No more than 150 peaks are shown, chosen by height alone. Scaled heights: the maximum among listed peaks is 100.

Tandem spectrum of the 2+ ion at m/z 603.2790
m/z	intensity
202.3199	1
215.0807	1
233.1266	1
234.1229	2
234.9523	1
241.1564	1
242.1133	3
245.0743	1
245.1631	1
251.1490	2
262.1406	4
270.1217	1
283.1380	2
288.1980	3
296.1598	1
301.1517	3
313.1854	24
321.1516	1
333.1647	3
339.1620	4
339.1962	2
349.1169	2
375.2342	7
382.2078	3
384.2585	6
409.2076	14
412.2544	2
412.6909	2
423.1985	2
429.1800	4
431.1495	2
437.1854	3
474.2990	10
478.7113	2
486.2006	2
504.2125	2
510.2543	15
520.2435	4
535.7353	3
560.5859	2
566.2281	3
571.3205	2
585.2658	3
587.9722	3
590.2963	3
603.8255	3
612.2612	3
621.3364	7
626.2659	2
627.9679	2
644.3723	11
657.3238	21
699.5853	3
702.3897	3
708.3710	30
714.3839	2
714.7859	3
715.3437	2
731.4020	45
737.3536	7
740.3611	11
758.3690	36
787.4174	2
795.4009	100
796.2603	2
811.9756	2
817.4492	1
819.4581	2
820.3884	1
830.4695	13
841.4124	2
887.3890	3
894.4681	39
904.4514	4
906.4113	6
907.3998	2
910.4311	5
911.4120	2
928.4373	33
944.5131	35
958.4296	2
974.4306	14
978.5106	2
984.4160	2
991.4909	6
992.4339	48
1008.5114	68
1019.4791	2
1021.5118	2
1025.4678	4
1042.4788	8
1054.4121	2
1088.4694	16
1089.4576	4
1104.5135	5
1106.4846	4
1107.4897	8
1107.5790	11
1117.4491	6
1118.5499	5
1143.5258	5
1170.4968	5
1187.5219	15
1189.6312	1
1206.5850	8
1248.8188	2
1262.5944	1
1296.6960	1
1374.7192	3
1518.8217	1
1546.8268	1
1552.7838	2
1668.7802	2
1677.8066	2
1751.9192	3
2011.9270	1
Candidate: VNSM[+15.9949]TFTFDK, confident, 99%
PTMs: oxidation on M4
Formula: C53H80N12O18S
Theoretical neutral mass: 1204.5434 Da
Precursor error: +0.0 ppm
Share of listed intensity explained: 27%
Backbone bonds with an ion: 8 of 9
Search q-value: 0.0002
Taxon: Mus musculus
Measured neutral mass: 1204.543 Da
Residues the ladder does not order: D9-K10
What each peak is:
mz,ion
262.1406,y2
283.1380,b3-H2O
301.1517,b3
349.1169,internal-NSM[+15.9949]
409.2076,y3
510.2543,y4
657.3238,y5
740.3611,y6-H2O
758.3690,y6
841.4124,y7-CH4SO
887.3890,y7-H2O
928.4373,y8-CH4SO
974.4306,y8-H2O
992.4339,y8
1042.4788,y9-CH4SO
1088.4694,y9-H2O
1089.4576,y9-NH3
1106.4846,y9

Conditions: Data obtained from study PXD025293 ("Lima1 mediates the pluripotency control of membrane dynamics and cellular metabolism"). The sample material stems from Mus musculus. The sample: treatment: proximity-dependent biotinylation of Lima1 interactors; extract: anti-biotin antibody enrichment of biotinylated peptides. Enzyme: trypsin. Instrument = timsTOF Pro. Peaks come from MaxQuant's processed lists, in which most multiply charged fragments are given as 1+.